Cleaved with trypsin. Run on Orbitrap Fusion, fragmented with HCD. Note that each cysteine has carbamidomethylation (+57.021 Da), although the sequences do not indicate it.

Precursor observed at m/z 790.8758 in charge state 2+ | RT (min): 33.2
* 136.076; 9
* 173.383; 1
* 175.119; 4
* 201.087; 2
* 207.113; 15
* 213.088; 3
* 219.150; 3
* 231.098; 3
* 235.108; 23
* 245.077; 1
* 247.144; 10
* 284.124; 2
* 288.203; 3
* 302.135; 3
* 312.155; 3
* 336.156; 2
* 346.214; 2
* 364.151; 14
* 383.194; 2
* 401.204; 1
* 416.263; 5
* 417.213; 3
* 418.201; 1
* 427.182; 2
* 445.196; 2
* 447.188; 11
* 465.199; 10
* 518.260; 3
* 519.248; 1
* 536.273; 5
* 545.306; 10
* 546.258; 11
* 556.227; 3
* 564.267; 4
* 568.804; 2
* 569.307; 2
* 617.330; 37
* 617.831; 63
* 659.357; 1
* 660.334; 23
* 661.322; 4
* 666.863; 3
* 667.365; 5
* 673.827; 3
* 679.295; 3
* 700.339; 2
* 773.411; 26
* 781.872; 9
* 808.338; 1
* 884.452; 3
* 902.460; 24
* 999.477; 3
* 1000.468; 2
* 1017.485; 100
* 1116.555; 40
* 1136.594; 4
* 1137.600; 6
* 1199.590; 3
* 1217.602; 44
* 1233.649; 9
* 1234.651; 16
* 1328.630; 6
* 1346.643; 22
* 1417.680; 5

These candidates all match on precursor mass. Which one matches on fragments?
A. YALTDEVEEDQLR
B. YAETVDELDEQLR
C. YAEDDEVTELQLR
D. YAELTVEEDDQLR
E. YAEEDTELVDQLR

B, sequence YAETVDELDEQLR.

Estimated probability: 99%
Peak labels: 136.076 is Imm-Y, 175.119 is y1, 201.087 is internal AE, 207.113 is a2, 213.088 is internal ET-H2O, 231.098 is internal ET, 235.108 is b2, 245.077 is internal DE, 284.124 is internal AET-H2O, 288.203 is y2, 302.135 is internal AET, 336.156 is a3, 364.151 is b3, 401.204 is internal AETV, 416.263 is y3, 445.196 is internal ETVD, 447.188 is b4-H2O, 465.199 is b4, 536.273 is a5, 545.306 is y4, 546.258 is b5-H2O, 564.267 is b5, 660.334 is y5, 673.827 is y11²⁺, 679.295 is b6, 700.339 is y12-H2O²⁺, 773.411 is y6, 781.872 is precursor-H2O²⁺, 808.338 is b7, 884.452 is y7-H2O, 902.460 is y7, 999.477 is y8-H2O, 1000.468 is y8-NH3, 1017.485 is y8, 1116.555 is y9, 1199.590 is y10-H2O, 1217.602 is y10, 1328.630 is y11-H2O, 1346.643 is y11, 1417.680 is y12